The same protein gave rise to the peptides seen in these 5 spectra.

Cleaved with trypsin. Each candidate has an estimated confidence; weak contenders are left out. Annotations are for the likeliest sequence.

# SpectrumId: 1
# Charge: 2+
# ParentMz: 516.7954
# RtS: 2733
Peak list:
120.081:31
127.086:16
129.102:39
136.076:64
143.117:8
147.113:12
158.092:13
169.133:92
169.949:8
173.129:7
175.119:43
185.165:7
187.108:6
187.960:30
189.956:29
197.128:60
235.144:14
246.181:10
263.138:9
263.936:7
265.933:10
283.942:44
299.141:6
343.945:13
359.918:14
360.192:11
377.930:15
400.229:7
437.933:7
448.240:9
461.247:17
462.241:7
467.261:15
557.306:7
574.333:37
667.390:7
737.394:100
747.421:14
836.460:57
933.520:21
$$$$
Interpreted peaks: 136.076 imm Y; 158.092 y1-NH3; 169.133 a2; 175.119 y1; 197.128 b2; 235.144 int. VY-CO; 263.138 int. VY; 360.192 y6-H2O^2; 461.247 y4; 467.261 y8^2; 557.306 y5-NH3; 574.333 y5; 737.394 y6; 836.460 y7; 933.520 y8
Peptide matches:
1) VPVYLNATR, firm

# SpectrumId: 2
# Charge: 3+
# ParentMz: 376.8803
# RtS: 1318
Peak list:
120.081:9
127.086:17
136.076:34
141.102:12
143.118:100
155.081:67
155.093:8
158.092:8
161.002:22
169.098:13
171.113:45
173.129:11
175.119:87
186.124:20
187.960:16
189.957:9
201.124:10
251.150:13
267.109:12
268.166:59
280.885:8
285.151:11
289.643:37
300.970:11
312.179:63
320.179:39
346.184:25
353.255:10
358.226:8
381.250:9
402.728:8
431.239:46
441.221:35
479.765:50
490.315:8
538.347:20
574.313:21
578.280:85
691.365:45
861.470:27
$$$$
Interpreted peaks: 127.086 int. PG-CO; 141.102 int. AP-CO; 143.118 a2; 155.081 int. PG; 158.092 y1-NH3; 169.098 int. AP; 171.113 b2; 175.119 y1; 251.150 int. LH; 267.109 int. HE; 268.166 b3; 289.643 y4^2; 312.179 y2; 320.179 y8^3; 346.184 y5^2; 381.250 int. PGLL; 402.728 y6^2; 431.239 y7^2; 441.221 y3; 479.765 y8^2; 578.280 y4; 691.365 y5; 861.470 y7
Peptide matches:
1) VAPGLLHEHR, firm

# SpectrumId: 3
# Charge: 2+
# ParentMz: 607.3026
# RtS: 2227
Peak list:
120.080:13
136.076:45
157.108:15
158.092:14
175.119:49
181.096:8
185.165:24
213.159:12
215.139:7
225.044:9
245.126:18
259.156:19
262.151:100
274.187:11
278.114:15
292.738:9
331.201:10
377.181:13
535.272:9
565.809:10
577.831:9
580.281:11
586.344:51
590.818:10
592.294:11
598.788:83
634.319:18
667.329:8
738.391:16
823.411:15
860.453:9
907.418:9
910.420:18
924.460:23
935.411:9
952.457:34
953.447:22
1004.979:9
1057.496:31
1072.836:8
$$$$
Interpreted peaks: 120.080 imm F; 157.108 y1-H2O; 158.092 y1-NH3; 175.119 y1; 245.126 y2-NH3; 262.151 y2; 580.281 b4; 598.788 precursor-NH3^2; 634.319 y6; 667.329 b5; 823.411 b7; 910.420 y8; 924.460 a8; 935.411 b8-NH3; 952.457 b8; 1057.496 y9
Peptide matches:
1) RFFESVGESR, firm

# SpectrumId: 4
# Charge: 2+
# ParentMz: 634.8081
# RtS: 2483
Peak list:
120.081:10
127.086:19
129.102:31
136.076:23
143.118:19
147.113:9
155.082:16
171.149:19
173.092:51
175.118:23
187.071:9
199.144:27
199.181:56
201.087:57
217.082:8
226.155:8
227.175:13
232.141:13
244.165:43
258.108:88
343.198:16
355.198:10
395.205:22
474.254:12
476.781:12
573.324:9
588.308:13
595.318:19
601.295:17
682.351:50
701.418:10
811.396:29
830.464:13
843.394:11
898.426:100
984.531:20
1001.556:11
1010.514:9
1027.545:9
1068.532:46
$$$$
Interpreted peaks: 136.076 imm Y; 173.092 a2; 175.118 y1; 187.071 int. EG; 201.087 b2; 217.082 int. SE; 232.141 y2; 258.108 b3; 395.205 y3; 595.318 y5; 682.351 y6; 811.396 y7; 898.426 y8; 1068.532 y10
Peptide matches:
1) AEGLSESTVYGR, firm

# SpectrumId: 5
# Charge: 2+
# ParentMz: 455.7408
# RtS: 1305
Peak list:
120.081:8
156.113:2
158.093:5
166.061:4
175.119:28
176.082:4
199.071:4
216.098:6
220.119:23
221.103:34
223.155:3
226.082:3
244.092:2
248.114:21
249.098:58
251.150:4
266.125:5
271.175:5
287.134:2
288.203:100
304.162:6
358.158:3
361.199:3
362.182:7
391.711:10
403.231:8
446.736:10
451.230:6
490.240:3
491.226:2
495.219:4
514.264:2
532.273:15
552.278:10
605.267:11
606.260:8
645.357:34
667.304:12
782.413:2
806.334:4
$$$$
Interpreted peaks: 158.093 y1-NH3; 175.119 y1; 223.155 int. HL-CO; 248.114 b2-H2O; 249.098 b2-NH3; 251.150 int. HL; 266.125 b2; 271.175 y2-NH3; 288.203 y2; 358.158 int. LED; 361.199 b3-H2O; 362.182 b3-NH3; 391.711 y6^2; 403.231 y3; 446.736 precursor-H2O^2; 490.240 b4-H2O; 491.226 b4-NH3; 495.219 int. HLED; 514.264 y4-H2O; 532.273 y4; 605.267 b5-H2O; 645.357 y5; 782.413 y6
Peptide matches:
1) QHLEDLR, firm

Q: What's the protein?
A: Dynein heavy chain, cytoplasmic (PTSG_06350, F2UCN3, Salpingoeca rosetta).